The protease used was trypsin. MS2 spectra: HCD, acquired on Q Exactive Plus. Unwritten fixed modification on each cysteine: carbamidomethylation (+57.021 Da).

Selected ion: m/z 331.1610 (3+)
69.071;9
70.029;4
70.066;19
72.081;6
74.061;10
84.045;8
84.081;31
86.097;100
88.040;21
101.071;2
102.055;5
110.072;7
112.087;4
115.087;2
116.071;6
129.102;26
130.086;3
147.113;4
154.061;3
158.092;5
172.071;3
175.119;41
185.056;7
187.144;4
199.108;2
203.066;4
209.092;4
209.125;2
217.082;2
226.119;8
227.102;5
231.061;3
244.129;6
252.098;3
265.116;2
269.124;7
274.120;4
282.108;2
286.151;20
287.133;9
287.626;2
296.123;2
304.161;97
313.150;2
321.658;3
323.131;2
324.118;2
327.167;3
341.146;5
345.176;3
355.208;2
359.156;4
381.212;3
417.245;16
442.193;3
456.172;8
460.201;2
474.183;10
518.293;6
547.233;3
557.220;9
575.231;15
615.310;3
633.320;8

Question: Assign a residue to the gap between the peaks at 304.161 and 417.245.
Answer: A difference of 113.084 is observed; it matches leucine or isoleucine (L/I), residue mass 113.084.

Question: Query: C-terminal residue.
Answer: Arginine, symbol R.

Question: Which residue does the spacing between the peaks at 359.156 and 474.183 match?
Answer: The residue mass of aspartate (D) is 115.027, which matches the gap of 115.027.

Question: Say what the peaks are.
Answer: 74.061 [T immonium] | 84.045 [E-H2O immonium] | 84.081 [K-NH3 immonium] | 86.097 [L/I immonium] | 88.040 [a1] | 102.055 [E immonium] | 112.087 [R-NH3 immonium] | 158.092 [y1-NH3] | 175.119 [y1] | 203.066 [a2] | 209.125 [y3++] | 217.082 [internal DT] | 231.061 [b2] | 244.129 [internal DK] | 286.151 [y2-H2O] | 287.133 [y2-NH3] | 304.161 [y2] | 327.167 [internal KDT-H2O] | 341.146 [b3-H2O] | 345.176 [internal KDT] | 359.156 [b3] | 381.212 [y6++] | 417.245 [y3] | 456.172 [b4-H2O] | 460.201 [internal DKDT] | 474.183 [b4] | 518.293 [y4] | 547.233 [a5] | 557.220 [b5-H2O] | 575.231 [b5] | 615.310 [y5-H2O] | 633.320 [y5]

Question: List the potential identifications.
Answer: DDKDTIER
P(correct): 99%
Next best: none in contention

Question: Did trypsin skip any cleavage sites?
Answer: Missed cleavages: 1; C-terminal to K3.